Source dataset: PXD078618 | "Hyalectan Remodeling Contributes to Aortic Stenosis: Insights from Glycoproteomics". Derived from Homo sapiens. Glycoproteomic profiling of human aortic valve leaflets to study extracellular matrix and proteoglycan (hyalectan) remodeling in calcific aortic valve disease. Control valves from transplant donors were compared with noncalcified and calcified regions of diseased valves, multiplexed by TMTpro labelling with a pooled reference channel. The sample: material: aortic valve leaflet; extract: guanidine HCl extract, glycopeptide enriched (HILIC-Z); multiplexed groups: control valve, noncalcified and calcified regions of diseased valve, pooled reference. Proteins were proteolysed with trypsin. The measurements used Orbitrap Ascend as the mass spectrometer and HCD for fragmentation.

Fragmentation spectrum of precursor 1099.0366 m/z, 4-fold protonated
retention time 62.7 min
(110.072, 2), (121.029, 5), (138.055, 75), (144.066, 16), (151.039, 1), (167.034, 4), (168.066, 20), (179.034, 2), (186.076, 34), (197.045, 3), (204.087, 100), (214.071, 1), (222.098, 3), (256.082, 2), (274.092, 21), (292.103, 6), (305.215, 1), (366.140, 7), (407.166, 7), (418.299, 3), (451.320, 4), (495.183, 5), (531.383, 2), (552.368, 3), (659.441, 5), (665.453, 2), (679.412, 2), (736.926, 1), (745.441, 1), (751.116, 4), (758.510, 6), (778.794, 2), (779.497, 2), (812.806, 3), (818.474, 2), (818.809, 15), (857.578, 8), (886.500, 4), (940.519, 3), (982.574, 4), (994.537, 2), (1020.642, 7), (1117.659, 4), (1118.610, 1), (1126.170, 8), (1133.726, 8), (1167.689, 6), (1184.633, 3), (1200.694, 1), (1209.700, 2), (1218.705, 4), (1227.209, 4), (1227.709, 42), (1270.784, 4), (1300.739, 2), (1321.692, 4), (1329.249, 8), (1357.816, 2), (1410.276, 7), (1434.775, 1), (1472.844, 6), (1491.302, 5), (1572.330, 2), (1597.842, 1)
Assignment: no confident match
Measured neutral mass: 4392.117 Da